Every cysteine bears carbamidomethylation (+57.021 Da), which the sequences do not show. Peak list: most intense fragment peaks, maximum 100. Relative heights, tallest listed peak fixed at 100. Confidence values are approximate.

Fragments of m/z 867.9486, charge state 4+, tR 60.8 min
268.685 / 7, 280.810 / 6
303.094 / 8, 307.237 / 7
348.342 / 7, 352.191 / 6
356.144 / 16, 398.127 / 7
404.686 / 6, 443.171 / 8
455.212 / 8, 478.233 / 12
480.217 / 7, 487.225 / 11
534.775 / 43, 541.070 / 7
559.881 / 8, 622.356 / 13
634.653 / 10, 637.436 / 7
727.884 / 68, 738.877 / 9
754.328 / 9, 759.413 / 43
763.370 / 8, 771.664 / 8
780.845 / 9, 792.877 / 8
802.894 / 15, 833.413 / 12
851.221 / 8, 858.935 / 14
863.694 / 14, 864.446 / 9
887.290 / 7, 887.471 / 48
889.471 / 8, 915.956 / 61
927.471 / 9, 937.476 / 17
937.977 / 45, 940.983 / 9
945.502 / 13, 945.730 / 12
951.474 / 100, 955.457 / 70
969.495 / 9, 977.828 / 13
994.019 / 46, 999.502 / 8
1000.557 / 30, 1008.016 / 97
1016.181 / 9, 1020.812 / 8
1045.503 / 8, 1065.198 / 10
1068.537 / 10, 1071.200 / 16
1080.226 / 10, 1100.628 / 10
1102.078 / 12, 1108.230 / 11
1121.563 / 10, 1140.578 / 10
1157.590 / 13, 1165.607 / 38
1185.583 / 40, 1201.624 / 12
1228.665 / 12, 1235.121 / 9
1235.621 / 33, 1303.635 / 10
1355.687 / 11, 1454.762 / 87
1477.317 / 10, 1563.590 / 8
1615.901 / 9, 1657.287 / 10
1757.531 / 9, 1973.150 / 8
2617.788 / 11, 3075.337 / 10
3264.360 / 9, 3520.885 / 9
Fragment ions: nothing assigned
Top candidate: unknown
Precursor neutral mass: 3467.765 Da

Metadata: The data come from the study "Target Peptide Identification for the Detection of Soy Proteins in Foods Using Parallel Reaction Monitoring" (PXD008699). Species of origin: Glycine max. Soy ingredients extracted in 50 mM Tris-HCl pH 8.6 with 6 M urea, 20 mM DTT, 1% PVPP; in-solution trypsin digestion, C18 spin column cleanup; LC-MS/MS top 10 data-dependent acquisition on Q Exactive Plus Orbitrap. Digestion protease: trypsin. The fragmentation method was HCD.